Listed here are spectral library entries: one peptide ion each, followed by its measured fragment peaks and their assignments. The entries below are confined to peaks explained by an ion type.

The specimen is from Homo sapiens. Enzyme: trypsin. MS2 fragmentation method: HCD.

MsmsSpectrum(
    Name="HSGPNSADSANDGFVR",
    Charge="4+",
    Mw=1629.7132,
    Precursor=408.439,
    m_z=[110.073,120.082,131.083,141.067,158.094,159.078,175.073,175.121,185.057,187.073,203.068,211.134,225.100,230.079,256.095,257.163,274.103,274.190,281.624,282.122,290.629,317.143,317.638,374.657,375.153,379.175,418.174,421.259,478.281,493.220,562.242,580.253,593.309,633.282,634.269,651.293,689.341,690.329,707.351,748.307,761.361,766.322,778.392,835.337],
    int=[198,475,165,66,72,126,120,490,139,49,118,58,209,54,139,112,58,999,317,535,81,68,50,109,46,65,116,431,758,324,288,221,358,75,71,55,79,109,240,77,54,118,94,106],
    assignment=["H immonium","F immonium","int. SA-28","int. SA-18","y(1)-17","int. SA","int. DS-28","y(1)","int. DS-18","int. AD","int. DS","y(3)^2+","b(2)","int. ND","int. SAD-18","y(2)-17","int. SAD","y(2)","b(6)-18^2+","b(3)","b(6)^2+","b(7)-18^2+","b(7)-17^2+","b(8)-18^2+","b(8)-17^2+","b(4)","b(9)-18^2+","y(3)","y(4)","b(5)","b(6)-18","b(6)","y(5)","b(7)-18","b(7)-17","b(7)","y(6)-18","y(6)-17","y(6)","b(8)-18","y(7)-17","b(8)","y(7)","b(9)-18"]
)
Confidence in the match: 99%

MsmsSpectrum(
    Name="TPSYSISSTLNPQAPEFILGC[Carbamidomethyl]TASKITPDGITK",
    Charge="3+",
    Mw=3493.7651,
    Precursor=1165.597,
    m_z=[171.113,199.108,226.119,248.160,286.140,297.156,374.171,418.266,421.209,431.193,449.203,487.256,518.226,536.237,548.272,621.323,630.346,631.306,649.320,718.341,724.874,731.395,736.353,781.418,805.374,844.478,906.421,972.572,1019.504,1024.541,1037.510,1059.603,1060.058,1124.081,1133.549,1151.558,1159.582,1172.616,1229.639,1286.182,1336.697,1380.216,1423.737,1424.238,1430.683,1447.710,1448.732,1480.268,1523.788,1561.825],
    int=[88,122,106,128,85,135,116,290,81,119,83,83,96,129,62,77,332,209,145,89,97,161,97,118,73,86,127,51,127,406,77,64,121,61,108,280,78,999,390,178,96,124,212,444,53,127,269,61,137,119],
    assignment=["a(2)","b(2)","int. PQ","y(2)","b(3)","int. PQA","int. PEF","y(4)","a(4)","b(4)-18","b(4)","int. PEFI","b(5)-18","b(5)","int. PSYSI","a(6)","y(6)","b(6)-18","b(6)","b(7)-18","y(14)^2+","y(7)","b(7)","y(15)^2+","b(8)-18","y(8)","b(9)-18","y(9)","b(10)-18","y(19)^2+","b(10)","y(10)","y(20)^2+","y(21)^2+","b(11)-18","b(11)","p-18^3+","y(22)^2+","y(23)^2+","y(24)^2+","y(25)^2+","y(26)^2+","y(27)^2+","y(27)^2+ isotope","b(14)-17","b(14)","y(14)","y(28)^2+","y(29)^2+","y(15)"]
)
Confidence in the match: 99%

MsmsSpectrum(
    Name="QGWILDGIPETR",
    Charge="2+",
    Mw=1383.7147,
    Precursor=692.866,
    m_z=[159.093,175.120,186.088,272.176,276.168,300.173,355.141,357.193,372.168,457.259,468.227,470.278,485.253,502.264,581.309,598.335,672.370,683.862,684.362,695.358,787.396,900.484,1013.573,1199.655],
    int=[147,47,45,45,139,41,129,41,437,42,268,50,233,521,158,125,287,689,722,60,999,738,323,71],
    assignment=["W immonium","y(1)","b(2)","int. WI-28","y(2)","int. WI","b(3)-17","int. GWI","b(3)","a(4)","b(4)-17","int. GWIL","b(4)","y(4)","b(5)-17","b(5)","y(6)","p-18^2+","p-18^2+ isotope","b(6)-18","y(7)","y(8)","y(9)","y(10)"]
)
Confidence in the match: 99%